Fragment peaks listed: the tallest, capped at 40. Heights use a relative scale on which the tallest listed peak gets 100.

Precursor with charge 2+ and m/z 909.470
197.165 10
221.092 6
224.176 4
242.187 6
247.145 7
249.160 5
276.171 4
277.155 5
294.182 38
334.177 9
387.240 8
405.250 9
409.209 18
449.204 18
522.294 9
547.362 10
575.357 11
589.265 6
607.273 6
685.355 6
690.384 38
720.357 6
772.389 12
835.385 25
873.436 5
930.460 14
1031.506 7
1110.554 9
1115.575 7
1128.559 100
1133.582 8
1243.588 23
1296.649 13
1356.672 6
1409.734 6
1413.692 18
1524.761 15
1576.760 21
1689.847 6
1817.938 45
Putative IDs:
1. KLYGLDPTGTSYIDFK (firm)
PTMs: none
Calculated mass: 1816.9247 Da
Explained intensity: 90%
Bonds covered: 14 of 15
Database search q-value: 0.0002
Source protein: Acetyl-CoA carboxylase, mitochondrial (HFA1, P32874)
Taxon: Saccharomyces cerevisiae
Measured neutral mass: 1816.925 Da
Stretches of unproven order: F15-K16
Marked peaks: 1128.559: y10, 1817.938: parent, 690.384: b6, 294.182: y2, 1243.588: y11, 1576.760: y14, 449.204: int(YGLD), 1413.692: y13, 409.209: y3, 1524.761: b14, 930.460: y8, 1296.649: b12, 772.389: y6, 575.357: b5, 547.362: a5, 1110.554: y10-H2O, 334.177: int(LYG), 522.294: y4, 405.250: b3, 387.240: b3-H2O, 1133.582: b11, 1115.575: b11-H2O, 1031.506: y9, 221.092: int(YG), 685.355: y5, 1409.734: b13, 1689.847: y15, 1356.672: y12, 242.187: b2, 607.273: int(PTGTSY), 277.155: y2-NH3, 873.436: y7, 276.171: y2-H2O, 224.176: b2-H2O

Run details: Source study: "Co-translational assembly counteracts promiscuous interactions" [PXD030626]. The origin of the sample is Saccharomyces cerevisiae. Sample details: material: affinity pull-down eluate. Digestion protease: trypsin. The instrument in this experiment was Orbitrap Fusion Lumos. Where isotope peaks gave a fragment's charge, it was converted to its singly charged m/z.